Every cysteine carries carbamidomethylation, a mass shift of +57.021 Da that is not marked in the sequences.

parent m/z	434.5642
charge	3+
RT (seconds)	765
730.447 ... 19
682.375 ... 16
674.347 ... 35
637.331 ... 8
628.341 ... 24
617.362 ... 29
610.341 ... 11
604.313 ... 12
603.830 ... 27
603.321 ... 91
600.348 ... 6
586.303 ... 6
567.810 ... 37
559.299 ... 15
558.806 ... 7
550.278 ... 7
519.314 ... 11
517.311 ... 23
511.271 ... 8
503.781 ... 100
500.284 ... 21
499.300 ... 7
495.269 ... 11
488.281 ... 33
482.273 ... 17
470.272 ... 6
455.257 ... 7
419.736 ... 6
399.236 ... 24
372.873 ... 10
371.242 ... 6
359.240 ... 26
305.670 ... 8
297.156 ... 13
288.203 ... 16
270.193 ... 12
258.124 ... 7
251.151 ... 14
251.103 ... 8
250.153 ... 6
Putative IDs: {"RLETQADEALR": "near certain, 99%"}
Calculated monoisotopic mass: 1300.6735 Da
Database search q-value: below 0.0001
From protein: Phosphate transport regulator (MXAN_2281, Q1DA21)
Measured neutral mass: 1300.671 Da
Assignments: b2+ 270.193; y2+ 288.203; b5-H2O++ 305.670; y3+ 359.240; a3+ 371.242; b3+ 399.236; y4-H2O+ 470.272; b4-H2O+ 482.273; y4+ 488.281; b4+ 500.284; a5+ 600.348; b5+ 628.341; y6+ 674.347

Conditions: organism=Myxococcus xanthus. Conditions of this sample: material: cells; treatment: biotin 100 µM and cephalexin 35 µg/ml; time: 4 h; medium: 1% CTT liquid medium; extract: streptavidin enrichment of biotinylated proteins, on-bead tryptic digest. Digestion of the proteins employed trypsin. Measured on Orbitrap Exploris 480 (HCD).